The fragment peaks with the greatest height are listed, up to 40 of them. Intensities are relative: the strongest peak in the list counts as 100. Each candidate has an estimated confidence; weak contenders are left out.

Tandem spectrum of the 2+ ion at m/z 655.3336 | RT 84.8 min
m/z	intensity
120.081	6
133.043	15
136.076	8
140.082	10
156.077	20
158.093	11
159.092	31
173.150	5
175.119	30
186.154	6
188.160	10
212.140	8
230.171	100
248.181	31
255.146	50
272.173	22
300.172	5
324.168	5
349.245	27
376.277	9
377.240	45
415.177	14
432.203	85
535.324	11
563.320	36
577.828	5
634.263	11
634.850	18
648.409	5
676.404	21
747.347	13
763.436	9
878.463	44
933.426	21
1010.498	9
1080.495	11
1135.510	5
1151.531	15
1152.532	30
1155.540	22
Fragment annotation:
* 175.119 = y(1) +R
* 272.173 = y(2) +P
* 432.203 = y(3) +C(cam)
* 634.263 = y(5) +SD
* 747.347 = y(6) +L
* 933.426 = y(7) +W
* 377.240 = b(1) +(tmt)-F
* 563.320 = b(2) +W
* 676.404 = b(3) +L
* 763.436 = b(4) +S
* 878.463 = b(5) +D
* 158.093 = y(1)-NH3
* 255.146 = y(2)-NH3
* 415.177 = y(3)-NH3
* 349.245 = a(1)
* 535.324 = a(2)
* 648.409 = a(3)
* 300.172 = internal WL
* 120.081 = F immonium
* 133.043 = C(cam) immonium
* 159.092 = W immonium
* 230.171 = intact tag
Potential peptides:
- (tmt)-FWLSDC(cam)PR (0.99)
Modified residues: a TMT 6/10/11-plex tag on the N-terminus and carbamidomethylation on C6; Molecular formula: C57[13C]4H89N14[15N]O15S; Monoisotopic mass: 1308.6488 Da; Mass error: +2.9 ppm; Share of listed intensity explained: 73%; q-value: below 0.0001; Protein's organism: Mus musculus

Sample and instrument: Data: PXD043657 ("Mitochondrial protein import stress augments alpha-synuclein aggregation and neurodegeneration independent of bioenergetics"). Sample source (organism): Mus musculus. Conditions of this sample: material: spinal cord, Triton X-100 insoluble fraction; extract: 0.5% Triton X-100 insoluble fraction. Protease used: trypsin. Run on Orbitrap Fusion Lumos.